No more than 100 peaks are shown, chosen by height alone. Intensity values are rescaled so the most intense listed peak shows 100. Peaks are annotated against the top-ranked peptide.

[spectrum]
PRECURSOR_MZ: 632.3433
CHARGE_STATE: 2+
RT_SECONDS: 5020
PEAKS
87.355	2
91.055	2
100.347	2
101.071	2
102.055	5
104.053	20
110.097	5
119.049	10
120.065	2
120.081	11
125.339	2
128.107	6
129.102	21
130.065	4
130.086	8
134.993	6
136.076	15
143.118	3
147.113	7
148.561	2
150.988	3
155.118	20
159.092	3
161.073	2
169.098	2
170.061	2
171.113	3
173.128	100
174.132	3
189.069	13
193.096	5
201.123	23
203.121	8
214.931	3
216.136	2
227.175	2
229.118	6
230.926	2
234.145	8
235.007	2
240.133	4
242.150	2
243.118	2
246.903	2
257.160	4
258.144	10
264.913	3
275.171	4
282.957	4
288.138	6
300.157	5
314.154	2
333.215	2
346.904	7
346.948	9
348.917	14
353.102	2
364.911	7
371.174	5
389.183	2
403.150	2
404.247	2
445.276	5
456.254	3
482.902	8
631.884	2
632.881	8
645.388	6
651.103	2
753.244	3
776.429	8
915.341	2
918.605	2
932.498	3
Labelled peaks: 101.07 Imm-Q; 104.05 Imm-M; 129.10 y(1)-H2O; 130.09 y(1)-NH3; 143.12 int. LG-CO; 147.11 y(1); 161.07 int. MG-CO; 171.11 int. LG; 173.13 a(2); 174.13 a(2)+i; 189.07 int. MG; 201.12 b(2); 242.15 int. IQ; 257.16 y(2)-H2O; 258.14 y(2)-NH3; 275.17 y(2); 288.14 int. MGV; 314.15 b(3)-H2O; 371.17 b(4)-H2O; 389.18 b(4); 445.28 y(4); 645.39 y(6); 776.43 y(7)
Peptide candidates: {"SIMGVMSLGIQK": "very high"}
Theoretical neutral mass: 1262.6727 Da | Mass error: -0.5 ppm | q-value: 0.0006

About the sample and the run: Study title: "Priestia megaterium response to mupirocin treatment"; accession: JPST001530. The material is from Priestia megaterium NBRC 15308 = ATCC 14581. Sample details: strain: NBRC 15308 (ATCC 14581). Enzyme: trypsin. Spectra were acquired on Q Exactive.